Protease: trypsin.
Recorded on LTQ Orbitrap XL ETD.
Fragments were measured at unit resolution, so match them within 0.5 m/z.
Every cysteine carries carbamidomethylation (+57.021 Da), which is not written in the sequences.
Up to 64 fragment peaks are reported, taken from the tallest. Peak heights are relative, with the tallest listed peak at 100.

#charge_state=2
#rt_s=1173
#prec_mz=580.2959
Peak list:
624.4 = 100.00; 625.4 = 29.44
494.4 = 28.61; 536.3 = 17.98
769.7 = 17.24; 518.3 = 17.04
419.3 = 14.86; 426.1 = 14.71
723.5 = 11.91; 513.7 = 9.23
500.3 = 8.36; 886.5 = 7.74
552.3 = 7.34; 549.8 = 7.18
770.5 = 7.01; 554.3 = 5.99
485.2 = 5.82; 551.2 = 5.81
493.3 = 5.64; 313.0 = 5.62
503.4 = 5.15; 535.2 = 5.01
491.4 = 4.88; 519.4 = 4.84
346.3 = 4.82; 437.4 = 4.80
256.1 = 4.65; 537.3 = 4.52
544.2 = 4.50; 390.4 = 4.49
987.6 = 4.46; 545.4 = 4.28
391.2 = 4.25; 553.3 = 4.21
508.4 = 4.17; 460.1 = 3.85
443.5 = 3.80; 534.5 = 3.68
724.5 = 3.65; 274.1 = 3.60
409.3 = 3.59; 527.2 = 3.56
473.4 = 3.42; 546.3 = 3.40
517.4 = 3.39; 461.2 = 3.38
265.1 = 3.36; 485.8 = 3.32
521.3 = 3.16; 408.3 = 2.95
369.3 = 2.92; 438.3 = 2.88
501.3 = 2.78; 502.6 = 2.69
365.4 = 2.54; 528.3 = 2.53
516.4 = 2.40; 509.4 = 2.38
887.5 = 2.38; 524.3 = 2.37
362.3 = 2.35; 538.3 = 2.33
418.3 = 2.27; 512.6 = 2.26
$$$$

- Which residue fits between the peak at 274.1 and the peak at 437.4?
  The residue matching the gap of 163.3 is tyrosine (Y), residue mass 163.1.

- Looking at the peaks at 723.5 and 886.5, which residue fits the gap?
  Spacing 163.0 -> tyrosine (Y), residue mass 163.1.

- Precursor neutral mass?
  1158.577 Da, where the mass equals 2 times (m/z − 1.00728).

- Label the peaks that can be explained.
  y4 (390.4), y6 +PH (624.4), y7 +V (723.5), y8 +Y (886.5), y9 +T (987.6), y9(2+) (494.4), b3 +TAT (274.1), b4 +Y (437.4), b5 +V (536.3), b3-H2O (256.1), b4-H2O (419.3), b5-H2O (518.3), a4 (409.3), b5-H2O 13C (519.4), b5 13C (537.3), y6 13C (625.4), y7 13C (724.5), y8 13C (887.5)

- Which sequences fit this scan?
  TATYVPHSAGR (99%)

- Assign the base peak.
  Ion y6 is the peak at m/z 624.4: the last 6 residues (PHSAGR), charge 1+.

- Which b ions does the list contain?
  b3, b4 and b5.

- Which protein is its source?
  40S ribosomal protein S5 (TCDM_14216, V5BRX6), residues 31 to 41.

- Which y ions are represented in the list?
  y4, y6, y7, y8 and y9.